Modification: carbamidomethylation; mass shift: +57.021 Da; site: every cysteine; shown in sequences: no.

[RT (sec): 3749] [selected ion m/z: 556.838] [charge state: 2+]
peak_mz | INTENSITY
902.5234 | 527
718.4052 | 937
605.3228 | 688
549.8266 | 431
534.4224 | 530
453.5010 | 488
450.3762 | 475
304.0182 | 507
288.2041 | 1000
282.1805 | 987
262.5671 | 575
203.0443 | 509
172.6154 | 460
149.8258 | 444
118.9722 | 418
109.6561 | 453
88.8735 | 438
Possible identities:
1) LPAIITTDLR (prob. 99%)
Modifications: none
Elemental formula: C50H89N13O15
Explained intensity: 42%
Bonds covered: 5 of 9
Fragment assignments: b3 282.1805 | y2 288.2041 | y5 605.3228 | y6 718.4052 | y8 902.5234

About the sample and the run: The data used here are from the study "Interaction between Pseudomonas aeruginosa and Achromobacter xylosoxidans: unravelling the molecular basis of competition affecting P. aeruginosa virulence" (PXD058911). Species listed for the study: Pseudomonas aeruginosa and Achromobacter xylosoxidans. The peptides result from digestion with trypsin. Mass spectrometer: Q Exactive HF.